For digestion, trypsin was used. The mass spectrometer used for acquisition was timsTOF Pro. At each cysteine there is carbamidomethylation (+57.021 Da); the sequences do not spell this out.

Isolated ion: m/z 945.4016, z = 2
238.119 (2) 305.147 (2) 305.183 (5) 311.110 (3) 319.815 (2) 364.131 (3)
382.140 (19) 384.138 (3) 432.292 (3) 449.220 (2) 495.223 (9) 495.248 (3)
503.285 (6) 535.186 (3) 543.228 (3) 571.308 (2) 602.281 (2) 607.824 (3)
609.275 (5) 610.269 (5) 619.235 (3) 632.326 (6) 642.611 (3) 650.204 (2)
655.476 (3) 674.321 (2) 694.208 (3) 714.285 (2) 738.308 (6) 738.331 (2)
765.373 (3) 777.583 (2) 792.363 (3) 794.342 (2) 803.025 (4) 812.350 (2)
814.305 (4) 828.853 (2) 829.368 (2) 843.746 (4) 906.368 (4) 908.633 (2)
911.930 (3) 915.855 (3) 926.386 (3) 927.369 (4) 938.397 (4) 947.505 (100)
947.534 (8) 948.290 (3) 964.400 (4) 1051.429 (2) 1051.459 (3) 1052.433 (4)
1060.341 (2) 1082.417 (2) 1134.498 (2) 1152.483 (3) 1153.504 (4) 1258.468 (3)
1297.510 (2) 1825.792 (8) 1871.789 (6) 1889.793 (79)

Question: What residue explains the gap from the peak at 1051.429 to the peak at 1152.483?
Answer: Gap 101.054: threonine (T), residue mass 101.048.

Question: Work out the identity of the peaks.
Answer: p = 1889.793 | b3 = 382.140 | b4 = 495.223 | y5 = 503.285 | b6 = 738.308 | y6 = 632.326 | b5 = 609.275 | y3 = 305.183 | y9 = 964.400 | y11 = 1152.483 | b11 = 1258.468 | b3-18 = 364.131 | b8 = 926.386 | y7 = 792.363 | y10 = 1051.429

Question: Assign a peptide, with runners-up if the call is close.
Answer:
#1 AYM[+15.9949]INETSGDCEPTSAK (near certain)

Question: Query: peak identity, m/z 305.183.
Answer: m/z 305.183 is assigned as y3, that is, the last 3 residues (SAK), charge 1+.

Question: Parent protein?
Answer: Methyltransferase (CCNA_01056, A0A0H3C6D5), residues 393 to 409.